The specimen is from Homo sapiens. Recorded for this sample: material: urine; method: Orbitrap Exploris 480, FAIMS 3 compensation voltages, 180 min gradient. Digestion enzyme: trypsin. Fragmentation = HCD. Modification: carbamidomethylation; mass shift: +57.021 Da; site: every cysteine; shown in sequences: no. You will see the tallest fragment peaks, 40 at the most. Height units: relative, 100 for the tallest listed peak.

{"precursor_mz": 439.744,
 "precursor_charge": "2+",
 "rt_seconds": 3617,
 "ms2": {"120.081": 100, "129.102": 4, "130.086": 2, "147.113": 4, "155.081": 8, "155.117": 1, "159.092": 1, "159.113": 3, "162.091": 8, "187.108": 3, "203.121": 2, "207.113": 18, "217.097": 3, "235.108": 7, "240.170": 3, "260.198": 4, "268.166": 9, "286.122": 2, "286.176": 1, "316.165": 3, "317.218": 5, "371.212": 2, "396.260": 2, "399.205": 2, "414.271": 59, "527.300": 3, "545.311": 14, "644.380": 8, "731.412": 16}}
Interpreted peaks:
147.113	y1
260.198	y2
317.218	y3
414.271	y4
545.311	y5
644.380	y6
731.412	y7
235.108	b2
129.102	y1-H2O
130.086	y1-NH3
396.260	y4-H2O
217.097	b2-H2O
316.165	b3-H2O
207.113	a2
155.081	internal PG
159.113	internal SV-CO
187.108	internal SV
268.166	internal PGL
286.122	internal MPG
399.205	internal MPGL
120.081	F immonium
Best candidate: FSVMPGLK, 99%
Chemical formula: C41H67N9O10S | Bonds covered: 7 of 7 | Taxon: Homo sapiens | Measured neutral mass: 877.473 Da